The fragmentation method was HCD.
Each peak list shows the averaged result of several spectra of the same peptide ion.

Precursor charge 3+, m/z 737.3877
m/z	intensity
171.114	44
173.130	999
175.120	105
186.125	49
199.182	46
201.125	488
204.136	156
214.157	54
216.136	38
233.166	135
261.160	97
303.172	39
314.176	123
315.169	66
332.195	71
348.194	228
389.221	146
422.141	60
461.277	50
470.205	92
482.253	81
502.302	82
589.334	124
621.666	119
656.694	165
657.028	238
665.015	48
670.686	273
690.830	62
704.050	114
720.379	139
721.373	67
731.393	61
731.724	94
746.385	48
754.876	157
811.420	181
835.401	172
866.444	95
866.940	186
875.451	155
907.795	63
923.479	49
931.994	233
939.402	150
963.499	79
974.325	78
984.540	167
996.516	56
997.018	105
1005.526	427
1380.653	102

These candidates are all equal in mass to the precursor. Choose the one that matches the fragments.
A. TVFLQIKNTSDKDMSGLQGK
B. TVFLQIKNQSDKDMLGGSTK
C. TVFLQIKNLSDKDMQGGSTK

Candidate A.

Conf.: confident
Labelled peaks: 171.114 GL internal | 173.130 a2 | 186.125 y2-H2O | 201.125 b2 | 204.136 y2 | 233.166 FL-CO internal | 261.160 FL internal | 315.169 y3-NH3 | 332.195 y3 | 348.194 b3 | 389.221 FLQ internal | 461.277 b4 | 482.253 y9++ | 502.302 y5 | 589.334 b5 | 621.666 y17+++ | 670.686 y18+++ | 690.830 y13++ | 720.379 y7 | 721.373 y7 iso1 | 731.393 prec-H2O+++ | 731.724 prec-NH3+++ | 754.876 y14++ | 811.420 b14++ | 835.401 y8 | 866.444 y16-H2O++ | 866.940 y16-NH3++ | 875.451 y16++ | 923.479 y17-NH3++ | 931.994 y17++ | 963.499 y9 | 996.516 y18-H2O++ | 997.018 y18-NH3++ | 1005.526 y18++ | 1380.653 y13